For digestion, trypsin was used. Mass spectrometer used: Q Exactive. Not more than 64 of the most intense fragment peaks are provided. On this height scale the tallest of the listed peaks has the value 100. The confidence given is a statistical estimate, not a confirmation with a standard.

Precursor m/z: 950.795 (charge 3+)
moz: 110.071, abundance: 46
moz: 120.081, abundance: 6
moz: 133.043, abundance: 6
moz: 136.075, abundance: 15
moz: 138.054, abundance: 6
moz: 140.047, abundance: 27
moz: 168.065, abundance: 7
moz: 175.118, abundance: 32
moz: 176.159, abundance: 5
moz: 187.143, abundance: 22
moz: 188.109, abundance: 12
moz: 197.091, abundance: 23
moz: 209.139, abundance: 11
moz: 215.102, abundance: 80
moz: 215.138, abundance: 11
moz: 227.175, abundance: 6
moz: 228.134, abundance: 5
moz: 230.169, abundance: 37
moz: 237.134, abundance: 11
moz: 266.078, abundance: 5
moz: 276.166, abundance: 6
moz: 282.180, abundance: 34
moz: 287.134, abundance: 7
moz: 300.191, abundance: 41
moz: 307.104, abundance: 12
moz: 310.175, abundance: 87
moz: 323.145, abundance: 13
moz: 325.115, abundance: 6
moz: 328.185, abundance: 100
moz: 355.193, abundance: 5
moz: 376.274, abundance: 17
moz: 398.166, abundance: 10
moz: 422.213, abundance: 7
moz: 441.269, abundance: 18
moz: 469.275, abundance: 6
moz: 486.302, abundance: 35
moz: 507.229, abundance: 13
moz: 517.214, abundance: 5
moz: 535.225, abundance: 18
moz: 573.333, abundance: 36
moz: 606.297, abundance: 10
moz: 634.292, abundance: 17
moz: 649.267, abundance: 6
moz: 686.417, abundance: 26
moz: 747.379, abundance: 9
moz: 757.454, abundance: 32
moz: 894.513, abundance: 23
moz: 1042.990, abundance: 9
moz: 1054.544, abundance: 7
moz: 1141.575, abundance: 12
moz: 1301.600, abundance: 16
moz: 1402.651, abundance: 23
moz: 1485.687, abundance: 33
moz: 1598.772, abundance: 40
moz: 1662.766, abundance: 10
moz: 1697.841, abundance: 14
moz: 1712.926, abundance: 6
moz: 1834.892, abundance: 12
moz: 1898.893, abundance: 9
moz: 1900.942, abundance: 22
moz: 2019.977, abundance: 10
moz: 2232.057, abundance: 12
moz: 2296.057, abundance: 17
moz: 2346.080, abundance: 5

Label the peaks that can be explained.
y1 +R at 175.118, y2 +T at 276.166, y4 +PL at 486.302, y5 +S at 573.333, y6 +L at 686.417, y7 +A at 757.454, y8 +H at 894.513, y9 +C[Carbamidomethyl] at 1054.544, y10 +S at 1141.575, y11 +C[Carbamidomethyl] at 1301.600, y12 +T at 1402.651, y14 +LM[Oxidation] at 1662.766, y16 +HV at 1898.893, y20 at 2296.057, b2 +[Acetyl]-AT at 215.102, b3 +I at 328.185, b4 +L at 441.269, y4-NH3 at 469.275, y13-CH4SO at 1485.687, y14-CH4SO at 1598.772, y15-CH4SO at 1697.841, y16-CH4SO at 1834.892, y18-CH4SO at 2019.977, y20-CH4SO at 2232.057, b2-H2O at 197.091, b3-H2O at 310.175, a3 at 300.191, internal-TI-CO at 187.143, internal-HV-CO at 209.139, internal-TI at 215.138, internal-IL at 227.175, internal-LN at 228.134, internal-HV at 237.134, internal-GQH at 323.145, internal-PDGQ at 398.166, internal-GQHV at 422.213, internal-PDGQH at 535.225, internal-PDGQHV at 634.292, imm H at 110.071, imm C(cam) at 133.043

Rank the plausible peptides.
[Acetyl]-ATILNPDGQHVLM[Oxidation]TC[Carbamidomethyl]SC[Carbamidomethyl]HALSPLTR 99%